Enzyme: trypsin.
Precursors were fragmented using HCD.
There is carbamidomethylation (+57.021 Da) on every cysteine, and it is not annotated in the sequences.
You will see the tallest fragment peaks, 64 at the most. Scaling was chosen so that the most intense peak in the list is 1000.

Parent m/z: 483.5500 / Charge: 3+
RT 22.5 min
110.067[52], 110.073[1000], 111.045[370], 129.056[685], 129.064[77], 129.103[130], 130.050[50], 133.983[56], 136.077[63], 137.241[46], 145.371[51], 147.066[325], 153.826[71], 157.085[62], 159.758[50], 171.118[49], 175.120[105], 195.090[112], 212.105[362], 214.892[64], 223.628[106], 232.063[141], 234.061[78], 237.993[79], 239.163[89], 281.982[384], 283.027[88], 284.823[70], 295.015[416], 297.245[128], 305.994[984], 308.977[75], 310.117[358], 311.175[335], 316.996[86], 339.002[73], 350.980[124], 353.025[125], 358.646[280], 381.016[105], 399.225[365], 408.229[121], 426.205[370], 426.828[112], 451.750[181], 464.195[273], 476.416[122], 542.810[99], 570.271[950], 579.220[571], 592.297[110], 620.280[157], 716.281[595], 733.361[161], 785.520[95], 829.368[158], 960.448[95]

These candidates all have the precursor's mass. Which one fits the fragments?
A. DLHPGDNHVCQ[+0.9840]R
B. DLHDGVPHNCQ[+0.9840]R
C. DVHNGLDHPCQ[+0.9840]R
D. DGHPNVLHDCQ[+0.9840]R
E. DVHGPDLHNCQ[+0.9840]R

DGHPNVLHDCQ[+0.9840]R, labeled D.

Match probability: 90%
Labelled peaks: imm(H) = 110.073, y1 = 175.120, b3 = 310.117, PNV internal = 311.175, y5^2 = 358.646, y10^3 = 426.205, y3 = 464.195, y9^2 = 570.271, y4 = 579.220, b6 = 620.280, y5 = 716.281, b7 = 733.361, y6 = 829.368